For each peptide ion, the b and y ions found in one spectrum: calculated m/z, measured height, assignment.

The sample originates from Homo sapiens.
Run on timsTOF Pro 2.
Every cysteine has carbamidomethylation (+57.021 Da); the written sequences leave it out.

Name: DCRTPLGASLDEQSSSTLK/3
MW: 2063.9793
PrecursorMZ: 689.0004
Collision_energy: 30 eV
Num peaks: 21
361.245 389 y3
432.166 284 b3
436.208 645 b8 2+
479.724 527 b9 2+
497.738 583 y9 2+
533.214 430 b4
554.280 479 y10 2+
597.796 423 y11 2+
622.341 999 y6
661.825 520 y13 2+
743.350 402 b6
750.399 312 y7
800.372 985 b7
871.409 69 b8
879.442 472 y8
958.441 153 b9
994.469 340 y9
1071.525 402 b10
1107.553 326 y10
1186.552 153 b11
1194.585 305 y11

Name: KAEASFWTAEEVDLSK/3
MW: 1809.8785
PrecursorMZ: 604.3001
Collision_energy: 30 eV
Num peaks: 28
329.182 136 b3
347.229 180 y3
400.219 108 b4
410.208 194 y7 2+
410.703 241 b7 2+
445.727 222 y8 2+
461.227 208 b8 2+
462.256 380 y4
487.251 228 b5
496.745 178 b9 2+
561.324 400 y5
589.290 394 y10 2+
625.788 200 b11 2+
634.320 999 b6
675.322 83 b12 2+
690.367 455 y6
789.378 142 b14 2+
819.409 605 y7
820.399 511 b7
832.894 139 b15 2+
890.447 846 y8
921.446 386 b8
991.494 624 y9
992.484 347 b9
1121.526 55 b10
1177.573 117 y10
1250.569 225 b11
1464.664 53 b13

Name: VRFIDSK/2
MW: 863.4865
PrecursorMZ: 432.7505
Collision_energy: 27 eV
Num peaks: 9
234.145 160 y2
256.177 149 b2
403.245 207 b3
462.256 224 y4
516.329 204 b4
609.324 184 y5
631.356 999 b5
718.388 245 b6
765.425 64 y6

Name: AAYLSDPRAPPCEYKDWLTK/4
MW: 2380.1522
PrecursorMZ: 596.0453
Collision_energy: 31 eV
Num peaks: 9
306.145 598 b3
361.245 659 y3
477.258 999 y7 2+
547.324 793 y4
662.351 484 y5
790.446 443 y6
880.943 947 y14 2+
981.973 515 y16 2+
1436.688 155 y11